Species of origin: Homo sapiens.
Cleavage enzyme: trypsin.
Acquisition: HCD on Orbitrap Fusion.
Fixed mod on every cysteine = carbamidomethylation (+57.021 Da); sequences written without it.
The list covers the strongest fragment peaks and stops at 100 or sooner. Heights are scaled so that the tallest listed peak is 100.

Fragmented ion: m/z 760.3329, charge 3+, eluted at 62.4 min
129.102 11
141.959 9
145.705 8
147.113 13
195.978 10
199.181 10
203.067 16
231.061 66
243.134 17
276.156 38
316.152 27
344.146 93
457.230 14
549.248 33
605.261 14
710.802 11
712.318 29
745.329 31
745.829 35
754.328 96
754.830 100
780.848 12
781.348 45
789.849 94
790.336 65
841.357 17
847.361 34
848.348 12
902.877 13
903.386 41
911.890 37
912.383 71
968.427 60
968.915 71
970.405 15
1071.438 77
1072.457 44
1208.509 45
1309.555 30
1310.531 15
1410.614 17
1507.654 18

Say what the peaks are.
y1 +K 147.113
y2 +E 276.156
y5 +SGE 549.248
y6 +Y 712.318
y7 +E 841.357
y8 +E 970.405
y9 +T 1071.438
y10 +H 1208.509
y11 +T 1309.555
y12 +T 1410.614
y13 +P 1507.654
y13++ 754.328
y14++ +A 789.849
y15++ +N[Deamidated] 847.361
y16++ +E 911.890
y17++ +I 968.427
b2 +DD 231.061
b3 +I 344.146
b4 +I 457.230
y1-H2O 129.102
y13-H2O++ 745.329
y13-NH3++ 745.829
y14-H2O++ 780.848
y16-H2O++ 902.877
a2 203.067
a3 316.152
int. IE 243.134
y13++ 13C 754.830
y16++ 13C 912.383

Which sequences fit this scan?
1. DDIIEN[Deamidated]APTTHTEEYSGEEK, probability 0.98

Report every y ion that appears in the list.
y1, y2, y5, y6, y7, y8, y9, y10, y11, y12, y13, y14, y15, y16 and y17.

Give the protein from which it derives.
Protein arginine N-methyltransferase 5 (PRMT5, O14744), residues 165 to 184.

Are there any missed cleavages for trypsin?
No missed cleavages.

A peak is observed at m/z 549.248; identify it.
The peak at m/z 549.248 is assigned to y5, which represents the last 5 residues (SGEEK), charge 1+.